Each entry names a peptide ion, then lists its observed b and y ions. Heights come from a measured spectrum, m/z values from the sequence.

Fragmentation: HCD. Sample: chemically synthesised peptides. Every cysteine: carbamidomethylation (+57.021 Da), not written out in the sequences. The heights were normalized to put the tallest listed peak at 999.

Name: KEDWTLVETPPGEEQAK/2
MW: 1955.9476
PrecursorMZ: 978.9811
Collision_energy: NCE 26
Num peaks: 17
373.172 52 b3
475.251 34 y4
559.251 35 b4
660.299 35 b5
661.315 38 y6
758.368 57 y7
773.383 217 b6
855.421 999 y8
872.451 276 b7
956.468 394 y9
1001.494 209 b8
1085.511 439 y10
1102.542 490 b9
1184.579 249 y11
1297.663 163 y12
1398.711 48 y13
1584.790 41 y14

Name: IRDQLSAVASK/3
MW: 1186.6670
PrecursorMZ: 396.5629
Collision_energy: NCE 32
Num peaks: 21
147.113 235 y1
193.113 7 b3^2+
202.629 20 y4^2+
234.145 494 y2
257.143 46 b4^2+
270.192 55 b2
281.663 6 y6^2+
305.182 561 y3
313.685 12 b5^2+
357.201 32 b6^2+
385.219 335 b3
392.719 3 b7^2+
404.250 310 y4
475.287 287 y5
513.278 999 b4
537.799 13 y10^2+
562.320 405 y6
626.362 164 b5
675.404 16 y7
713.394 52 b6
784.431 55 b7

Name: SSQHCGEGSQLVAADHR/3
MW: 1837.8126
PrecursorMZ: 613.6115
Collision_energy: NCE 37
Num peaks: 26
156.593 10 y2^2+
175.071 25 b2
175.119 192 y1
249.625 32 y4^2+
285.143 60 y5^2+
312.178 999 y2
334.677 42 y6^2+
393.645 29 b7^2+
422.156 67 b8^2+
427.205 61 y3
440.189 76 b4
465.672 49 b9^2+
498.242 153 y4
529.701 79 b10^2+
569.279 639 y5
586.243 32 b11^2+
600.219 82 b5
657.241 46 b6
668.347 480 y6
781.432 226 y7
786.284 156 b7
843.305 120 b8
909.490 25 y8
930.337 108 b9
1058.396 267 b10
1171.480 71 b11

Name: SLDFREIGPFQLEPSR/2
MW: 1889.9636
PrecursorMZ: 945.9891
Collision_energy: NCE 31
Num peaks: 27
175.119 37 y1
201.123 8 b2
262.151 3 y2
316.150 17 b3
359.204 175 y3
463.219 3 b4
488.246 16 y4
601.330 11 y5
619.320 25 b5
645.828 5 b11^2+
702.370 4 b12^2+
714.883 12 y12^2+
729.389 7 y6
748.362 22 b6
788.418 999 y13^2+
845.931 32 y14^2+
861.446 23 b7
918.468 17 b8
973.510 33 y8
1030.532 79 y9
1143.616 34 y10
1162.589 4 b10
1272.658 30 y11
1290.648 9 b11
1403.732 11 b12
1532.774 76 b13
1716.859 4 b15

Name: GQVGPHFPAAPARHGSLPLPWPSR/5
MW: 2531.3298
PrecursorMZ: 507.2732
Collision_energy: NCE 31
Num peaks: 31
175.119 103 y1
180.106 52 y3^2+
186.087 296 b2
262.151 34 y2
321.672 372 y5^2+
342.177 83 b4
359.204 785 y3
426.740 10 y7^2+
446.227 10 b9^2+
475.250 9 b14^3+
481.746 34 b10^2+
494.257 19 b15^3+
523.267 114 b16^3+
545.283 183 y4
560.962 82 b17^3+
576.289 25 b6
593.313 12 b18^3+
631.008 14 b19^3+
642.336 999 y5
643.841 11 b13^2+
712.371 20 b14^2+
723.357 50 b7
725.385 14 b21^3+
740.881 22 b15^2+
755.420 30 y6
784.397 205 b16^2+
840.940 392 b17^2+
852.473 20 y7
891.447 26 b9
946.008 26 b19^2+
962.484 55 b10

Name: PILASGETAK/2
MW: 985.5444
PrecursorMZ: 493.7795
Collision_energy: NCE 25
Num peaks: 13
147.113 88 y1
211.144 603 b2
218.150 22 y2
319.198 38 y3
324.228 171 b3
395.265 54 b4
445.253 29 y9^2+
505.262 58 y5
592.294 194 y6
663.331 384 y7
668.361 24 b7
776.415 999 y8
889.499 117 y9

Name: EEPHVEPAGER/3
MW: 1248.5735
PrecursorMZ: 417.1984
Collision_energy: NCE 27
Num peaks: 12
175.119 206 y1
181.095 47 y3^2+
259.092 57 b2
265.140 631 y5^2+
304.162 37 y2
361.183 999 y3
432.220 569 y4
447.725 197 y8^2+
496.251 662 y9^2+
529.273 774 y5
658.315 95 y6
757.384 134 y7

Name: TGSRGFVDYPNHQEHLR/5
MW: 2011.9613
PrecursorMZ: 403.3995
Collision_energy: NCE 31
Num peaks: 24
159.076 141 b2
175.119 706 y1
213.135 65 y3^2+
273.812 39 y6^3+
288.203 364 y2
303.653 46 b6^2+
341.685 31 y5^2+
344.177 278 y8^3+
353.188 44 b7^2+
398.532 36 y9^3+
402.210 55 b4
410.215 697 y6^2+
425.262 365 y3
459.231 173 b5
467.236 514 y7^2+
515.763 999 y8^2+
554.305 399 y4
597.294 231 y9^2+
606.299 95 b6
654.808 132 y10^2+
682.363 698 y5
819.422 366 y6
933.465 169 y7
1030.518 68 y8